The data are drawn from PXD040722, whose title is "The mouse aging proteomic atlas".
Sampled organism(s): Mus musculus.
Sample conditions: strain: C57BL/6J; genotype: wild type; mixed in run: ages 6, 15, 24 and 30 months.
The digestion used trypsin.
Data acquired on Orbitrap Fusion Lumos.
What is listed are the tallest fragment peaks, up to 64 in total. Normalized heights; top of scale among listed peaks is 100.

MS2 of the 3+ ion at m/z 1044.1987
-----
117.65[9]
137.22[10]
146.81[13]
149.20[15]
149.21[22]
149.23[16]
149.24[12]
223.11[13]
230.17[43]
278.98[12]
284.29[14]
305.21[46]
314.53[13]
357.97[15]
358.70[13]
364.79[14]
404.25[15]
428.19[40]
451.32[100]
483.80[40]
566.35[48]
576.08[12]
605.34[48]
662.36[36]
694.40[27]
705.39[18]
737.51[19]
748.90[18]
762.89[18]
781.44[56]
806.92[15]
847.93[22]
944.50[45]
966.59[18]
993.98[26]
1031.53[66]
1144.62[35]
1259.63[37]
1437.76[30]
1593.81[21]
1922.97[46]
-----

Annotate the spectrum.
y1 +K(tmtpro) at 451.32, y2 +D at 566.35, y3 +Q at 694.40, y4 +S at 781.44, y5 +Y at 944.50, y6 +S at 1031.53, y7 +I at 1144.62, b1 +(tmtpro)-K(tmtpro) at 737.51, b3 +ND at 966.59, b3++ at 483.80, b5++ +QD at 605.34, b6++ +N at 662.36, b7 +N at 1437.76, b8++ +S at 762.89, b12++ at 993.98, b9-H2O at 1593.81, b12-CH4SO at 1922.97, cleaved tag at 305.21

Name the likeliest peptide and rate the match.
(tmtpro)-K(tmtpro)NDQDNNSSM(ox)IDISYSQDK(tmtpro)
Conf.: 0.99

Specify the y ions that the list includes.
y1, y2, y3, y4, y5, y6 and y7.

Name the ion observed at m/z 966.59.
m/z 966.59 is assigned as b3, that is, the first 3 residues (KND), charge 1+.

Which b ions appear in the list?
b1, b3, b5, b6, b7, b8 and b12.

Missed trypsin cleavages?
Yes, 1: after K1.